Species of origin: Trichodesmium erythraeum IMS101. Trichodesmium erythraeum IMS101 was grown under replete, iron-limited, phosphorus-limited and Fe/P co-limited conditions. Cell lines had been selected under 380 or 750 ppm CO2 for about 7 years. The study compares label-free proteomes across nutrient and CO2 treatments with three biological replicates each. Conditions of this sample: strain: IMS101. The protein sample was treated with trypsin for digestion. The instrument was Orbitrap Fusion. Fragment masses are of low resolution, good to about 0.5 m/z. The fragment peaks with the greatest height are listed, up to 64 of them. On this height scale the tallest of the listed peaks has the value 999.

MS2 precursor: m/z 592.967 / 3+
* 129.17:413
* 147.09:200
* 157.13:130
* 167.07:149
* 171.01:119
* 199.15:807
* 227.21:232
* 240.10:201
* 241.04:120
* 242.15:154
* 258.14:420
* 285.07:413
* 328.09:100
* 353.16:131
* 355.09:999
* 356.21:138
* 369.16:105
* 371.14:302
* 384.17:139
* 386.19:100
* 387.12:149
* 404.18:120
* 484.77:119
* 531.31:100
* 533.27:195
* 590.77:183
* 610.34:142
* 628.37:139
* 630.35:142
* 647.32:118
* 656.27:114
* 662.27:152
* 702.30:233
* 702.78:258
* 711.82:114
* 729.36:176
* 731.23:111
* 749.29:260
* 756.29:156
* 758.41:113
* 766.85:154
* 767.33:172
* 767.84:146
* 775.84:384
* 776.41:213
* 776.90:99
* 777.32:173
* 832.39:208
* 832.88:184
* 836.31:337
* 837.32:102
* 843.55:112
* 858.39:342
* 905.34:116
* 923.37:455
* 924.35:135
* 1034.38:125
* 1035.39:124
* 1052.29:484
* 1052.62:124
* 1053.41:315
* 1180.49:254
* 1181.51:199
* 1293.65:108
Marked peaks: {"y1": 147.09, "y3": 404.18, "y4": 533.27, "y5": 662.27, "y6": 749.29, "y7": 836.31, "y8": 923.37, "y9": 1052.29, "y10": 1180.49, "y10²⁺": 590.77, "y11": 1293.65, "y11²⁺": 647.32, "y12²⁺": 711.82, "y13²⁺": 775.84, "y14²⁺": 832.39, "b2": 227.21, "y1-H2O": 129.17, "y2-H2O": 258.14, "y3-H2O": 386.19, "y3-NH3": 387.12, "y8-H2O": 905.34, "y9-H2O": 1034.38, "y13-H2O²⁺": 766.85, "a2": 199.15, "y7 iso1": 837.32, "y8 iso1": 924.35, "y10 iso1": 1181.51}
Peptide call: LLEQLKESSSEEQEK
Certainty: secure, 99%
Mods: none
Chemical formula: C74H125N19O31
Calculated monoisotopic mass: 1775.8789 Da
Source protein: Beta-ketoacyl synthase (Tery_3819, Q10Y11)
Protein's organism: Trichodesmium erythraeum
Residues whose order the peaks leave open: Q13-E14